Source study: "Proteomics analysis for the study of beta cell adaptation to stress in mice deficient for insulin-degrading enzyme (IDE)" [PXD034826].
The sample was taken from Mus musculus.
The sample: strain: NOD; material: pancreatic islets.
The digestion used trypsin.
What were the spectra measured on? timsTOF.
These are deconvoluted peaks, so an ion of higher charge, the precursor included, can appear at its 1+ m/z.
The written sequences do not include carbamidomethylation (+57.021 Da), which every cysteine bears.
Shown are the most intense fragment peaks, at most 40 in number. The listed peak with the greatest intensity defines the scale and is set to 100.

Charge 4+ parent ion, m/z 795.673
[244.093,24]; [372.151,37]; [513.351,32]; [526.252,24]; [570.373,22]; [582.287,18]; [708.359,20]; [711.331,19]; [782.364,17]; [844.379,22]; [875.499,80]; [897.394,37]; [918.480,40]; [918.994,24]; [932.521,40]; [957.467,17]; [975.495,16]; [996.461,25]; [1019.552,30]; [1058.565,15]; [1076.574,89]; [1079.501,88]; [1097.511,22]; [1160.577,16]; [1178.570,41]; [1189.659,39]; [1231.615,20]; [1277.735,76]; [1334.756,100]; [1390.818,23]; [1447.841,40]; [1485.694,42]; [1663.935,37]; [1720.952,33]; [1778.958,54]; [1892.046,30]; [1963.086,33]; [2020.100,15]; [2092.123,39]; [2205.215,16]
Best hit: none found